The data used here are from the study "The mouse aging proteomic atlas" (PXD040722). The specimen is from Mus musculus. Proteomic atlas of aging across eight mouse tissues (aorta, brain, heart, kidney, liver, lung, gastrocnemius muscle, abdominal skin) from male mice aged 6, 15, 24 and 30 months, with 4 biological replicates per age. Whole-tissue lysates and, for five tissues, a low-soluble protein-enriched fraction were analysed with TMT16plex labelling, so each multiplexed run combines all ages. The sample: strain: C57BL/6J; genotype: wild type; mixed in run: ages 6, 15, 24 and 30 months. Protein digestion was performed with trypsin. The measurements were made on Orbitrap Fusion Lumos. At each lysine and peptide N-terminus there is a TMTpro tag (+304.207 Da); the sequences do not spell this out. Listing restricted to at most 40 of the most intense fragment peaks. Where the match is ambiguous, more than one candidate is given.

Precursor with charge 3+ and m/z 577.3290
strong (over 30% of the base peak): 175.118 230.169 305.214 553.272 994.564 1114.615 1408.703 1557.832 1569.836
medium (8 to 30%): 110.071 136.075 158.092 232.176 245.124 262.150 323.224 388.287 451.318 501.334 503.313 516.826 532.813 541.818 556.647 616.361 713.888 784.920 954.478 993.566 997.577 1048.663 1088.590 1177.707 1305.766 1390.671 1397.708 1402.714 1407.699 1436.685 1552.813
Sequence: PVDKEQYSR
P(correct): 99%
Chemical formula: C64[13C]14H126N16[15N]4O23 | Calculated mass: 1728.9656 Da | Mass error: -0.2 ppm | Bonds covered: 7 of 8 | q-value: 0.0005 | Observed mass: 1728.965 Da | Order not fixed by the main ion series: P1-V2
Fragment ions:
305.214 tag ion
1114.615 y6
175.118 y1
553.272 y4
616.361 b3
1048.663 b4
136.075 Imm-Y
1305.766 b6
1177.707 b5
501.334 b2
245.124 y2-NH3
262.150 y2
158.092 y1-NH3